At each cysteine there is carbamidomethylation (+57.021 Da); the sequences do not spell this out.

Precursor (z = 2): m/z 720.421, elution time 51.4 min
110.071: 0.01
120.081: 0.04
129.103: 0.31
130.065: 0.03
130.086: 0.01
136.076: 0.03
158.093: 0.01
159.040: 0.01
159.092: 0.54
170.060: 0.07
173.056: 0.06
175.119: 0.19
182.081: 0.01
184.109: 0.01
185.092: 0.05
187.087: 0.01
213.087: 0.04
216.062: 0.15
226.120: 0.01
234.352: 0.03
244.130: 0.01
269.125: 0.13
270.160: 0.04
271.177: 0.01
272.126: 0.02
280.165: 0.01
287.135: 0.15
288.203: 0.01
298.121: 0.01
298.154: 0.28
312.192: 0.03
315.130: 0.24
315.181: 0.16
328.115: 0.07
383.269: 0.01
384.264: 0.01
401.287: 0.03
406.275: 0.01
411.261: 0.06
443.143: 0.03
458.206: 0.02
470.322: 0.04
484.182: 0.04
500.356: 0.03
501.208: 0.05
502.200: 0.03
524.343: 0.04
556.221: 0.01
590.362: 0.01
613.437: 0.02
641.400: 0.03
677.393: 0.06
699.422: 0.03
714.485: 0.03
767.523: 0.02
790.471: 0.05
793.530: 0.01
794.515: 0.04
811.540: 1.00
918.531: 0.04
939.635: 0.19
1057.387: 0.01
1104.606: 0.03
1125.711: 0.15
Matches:
1) [Carbamyl]-DGVWKPTLVILR 99%
Explained intensity: 66%; Protein match: Actin-related protein 2/3 complex subunit 1A (ARPC1A, Q92747); Protein positions: 83-94; Taxon: Homo sapiens
Peak annotations: y1-NH3 = 158.093; b1 = 159.040; imm(W) = 159.092; y1 = 175.119; b2 = 216.062; y2-NH3 = 271.177; a3 = 287.135; y2 = 288.203; int PTL = 312.192; b3 = 315.130; int WK = 315.181; y3-NH3 = 384.264; y3 = 401.287; y7(2+) = 406.275; int PTLV = 411.261; y8(2+) = 470.322; y4 = 500.356; b4 = 501.208; int PTLVI = 524.343; y5 = 613.437; y11(2+) = 641.400; y6 = 714.485; y7-H2O = 793.530; y7-NH3 = 794.515; y7 = 811.540; y8 = 939.635; y9 = 1125.711

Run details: Source species: Homo sapiens. The digesting enzyme was trypsin. The technique used to fragment the peptides was HCD.